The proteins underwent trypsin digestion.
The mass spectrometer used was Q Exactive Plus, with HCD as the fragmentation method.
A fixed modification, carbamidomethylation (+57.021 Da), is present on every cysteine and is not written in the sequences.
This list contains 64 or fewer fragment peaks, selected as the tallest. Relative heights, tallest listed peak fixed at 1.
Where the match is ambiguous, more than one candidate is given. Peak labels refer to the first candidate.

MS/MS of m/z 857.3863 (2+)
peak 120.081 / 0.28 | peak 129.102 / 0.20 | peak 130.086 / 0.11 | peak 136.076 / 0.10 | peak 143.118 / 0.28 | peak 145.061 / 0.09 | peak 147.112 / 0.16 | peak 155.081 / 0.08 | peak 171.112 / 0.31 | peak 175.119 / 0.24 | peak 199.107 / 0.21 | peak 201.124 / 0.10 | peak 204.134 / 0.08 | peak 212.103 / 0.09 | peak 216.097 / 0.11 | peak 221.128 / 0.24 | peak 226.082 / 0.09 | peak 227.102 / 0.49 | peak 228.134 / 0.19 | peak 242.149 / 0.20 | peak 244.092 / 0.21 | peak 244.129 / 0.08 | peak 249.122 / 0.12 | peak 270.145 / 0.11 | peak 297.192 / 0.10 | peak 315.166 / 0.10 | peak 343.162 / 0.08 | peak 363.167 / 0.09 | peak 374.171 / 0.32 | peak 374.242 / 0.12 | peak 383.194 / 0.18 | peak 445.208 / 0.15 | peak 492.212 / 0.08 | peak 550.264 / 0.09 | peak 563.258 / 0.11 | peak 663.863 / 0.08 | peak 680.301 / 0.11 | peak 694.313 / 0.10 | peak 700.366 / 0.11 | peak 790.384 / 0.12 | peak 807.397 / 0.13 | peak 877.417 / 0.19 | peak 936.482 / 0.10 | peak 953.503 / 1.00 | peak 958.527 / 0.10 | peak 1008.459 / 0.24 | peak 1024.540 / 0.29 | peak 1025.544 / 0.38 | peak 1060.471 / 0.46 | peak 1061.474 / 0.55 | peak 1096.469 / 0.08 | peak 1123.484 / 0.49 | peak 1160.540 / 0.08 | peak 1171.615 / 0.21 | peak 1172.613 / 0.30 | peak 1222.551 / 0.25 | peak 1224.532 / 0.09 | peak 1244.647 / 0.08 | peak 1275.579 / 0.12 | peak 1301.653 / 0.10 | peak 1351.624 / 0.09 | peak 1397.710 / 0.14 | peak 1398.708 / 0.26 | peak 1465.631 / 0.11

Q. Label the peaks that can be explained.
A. imm. F 120.081, y1 175.119, a2 221.128, b2 249.122, SNI internal 315.166, NEV internal 343.162, b3 363.167, b4 492.212, y4 563.258, y6 790.384, y7 877.417, y8 1008.459, y9 1123.484, y10 1222.551, y12 1465.631

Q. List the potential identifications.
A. TFNEVDMSNIQEMR (confidence 0.99)

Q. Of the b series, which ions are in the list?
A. b2, b3 and b4.

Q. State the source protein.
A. Dihydrolipoyllysine-residue succinyltransferase component of 2-oxoglutarate dehydrogenase complex, mitochondrial (Dlst, Q9D2G2), residues 251 to 264.

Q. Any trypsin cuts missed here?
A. No missed cleavages.

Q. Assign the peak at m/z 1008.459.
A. The signal at m/z 1008.459 is annotated y8: the last 8 residues (MSNIQEMR), charge 1+.